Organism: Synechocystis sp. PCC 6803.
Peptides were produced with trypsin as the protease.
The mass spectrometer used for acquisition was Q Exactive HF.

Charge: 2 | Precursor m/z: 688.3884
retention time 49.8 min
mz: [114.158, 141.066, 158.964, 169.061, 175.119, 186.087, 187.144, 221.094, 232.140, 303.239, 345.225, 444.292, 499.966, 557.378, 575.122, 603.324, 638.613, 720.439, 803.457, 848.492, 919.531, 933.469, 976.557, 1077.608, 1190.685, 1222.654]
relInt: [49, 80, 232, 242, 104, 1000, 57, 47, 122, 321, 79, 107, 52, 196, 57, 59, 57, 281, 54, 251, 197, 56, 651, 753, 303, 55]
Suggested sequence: GQLTGAQYIVLGR (firm)
Molecular formula: C61H102N18O18
Calculated mass: 1374.7619 Da
Bonds covered: 11 of 12
From protein: Sll1835 protein (sll1835, P73111)
Precursor neutral mass: 1374.762 Da
Fragment assignments: 169.061 b2-NH3, 175.119 y1, 186.087 b2, 232.140 y2, 345.225 y3, 444.292 y4, 557.378 y5, 720.439 y6, 848.492 y7, 919.531 y8, 976.557 y9, 1077.608 y10, 1190.685 y11